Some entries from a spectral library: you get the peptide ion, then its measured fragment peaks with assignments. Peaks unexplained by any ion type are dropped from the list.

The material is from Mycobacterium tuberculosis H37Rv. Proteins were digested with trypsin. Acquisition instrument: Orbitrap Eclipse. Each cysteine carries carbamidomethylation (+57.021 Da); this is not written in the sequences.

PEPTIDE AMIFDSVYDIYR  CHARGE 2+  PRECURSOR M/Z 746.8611
120.081  25.2 (imm. F)
136.075  22.6 (imm. Y)
175.090  33.5 (a2)
175.119  27.5 (y1)
203.085  37.8 (b2)
316.169  11.0 (b3)
451.267  15.4 (y3)
729.362  38.7 (y5)
828.425  19.4 (y6)
915.458  55.0 (y7)
1177.553  100.0 (y9)
1290.631  24.6 (y10)
Estimated confidence: 99%

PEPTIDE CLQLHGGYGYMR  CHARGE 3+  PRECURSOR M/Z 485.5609
110.071  40.2 (imm. H)
133.043  19.1 (a1)
136.076  42.9 (imm. Y)
158.092  12.5 (y1-NH3)
175.119  47.6 (y1)
246.128  74.3 (a2)
306.161  11.4 (y2)
470.709  62.3 (y8^2+)
526.246  26.8 (y4)
582.770  21.6 (y10-NH3^2+)
689.309  11.3 (y5)
746.333  15.4 (y6)
803.352  100.0 (y7)
940.416  29.9 (y8)
Estimated confidence: 99%

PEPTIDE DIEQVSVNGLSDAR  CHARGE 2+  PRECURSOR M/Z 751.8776
175.119  45.1 (y1)
201.124  69.2 (a2)
229.119  15.4 (b2)
246.157  48.2 (y2)
358.168  11.2 (b3)
486.219  12.4 (b4)
618.316  14.6 (y6)
732.367  41.1 (y7)
831.434  25.3 (y8)
901.453  12.9 (y9-NH3)
918.470  100.0 (y9)
1017.536  37.4 (y10)
1145.589  12.8 (y11)
1274.657  12.7 (y12)
Estimated confidence: 99%